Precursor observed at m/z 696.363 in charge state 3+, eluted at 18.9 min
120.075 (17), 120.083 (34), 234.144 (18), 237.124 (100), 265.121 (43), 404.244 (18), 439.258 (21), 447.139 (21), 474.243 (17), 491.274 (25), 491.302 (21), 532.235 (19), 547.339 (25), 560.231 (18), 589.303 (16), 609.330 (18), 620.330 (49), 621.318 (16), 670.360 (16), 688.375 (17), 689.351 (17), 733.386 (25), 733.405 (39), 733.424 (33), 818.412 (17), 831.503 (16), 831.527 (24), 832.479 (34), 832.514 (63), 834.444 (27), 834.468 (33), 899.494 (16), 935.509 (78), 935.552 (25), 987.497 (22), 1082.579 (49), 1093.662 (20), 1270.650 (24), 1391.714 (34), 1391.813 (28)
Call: TYNPLVESTFTTLESGISK
Posterior probability: 0.99
Bonds covered: 12 of 18
Neutral mass: 2086.067 Da
Annotated peaks: F immonium (120.083) | y2 (234.144) | a2 (237.124) | b2 (265.121) | y4 (404.244) | PLVE internal (439.258) | y5 (491.274) | b5 (589.303) | y6 (620.330) | b6-H2O (670.360) | b6 (688.375) | y7 (733.405) | y8 (834.468) | y9 (935.509) | b9-H2O (987.497) | y10 (1082.579) | y12 (1270.650)

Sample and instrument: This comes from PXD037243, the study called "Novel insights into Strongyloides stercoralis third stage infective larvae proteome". Taxon: Strongyloides stercoralis. Recorded for this sample: material: infective third-stage larvae (iL3); time: 3 days agar plate culture; extract: RapiGest SF in TEAB lysate, tryptic digest. The enzyme used for digestion was trypsin. Source instrument: TripleTOF 5600.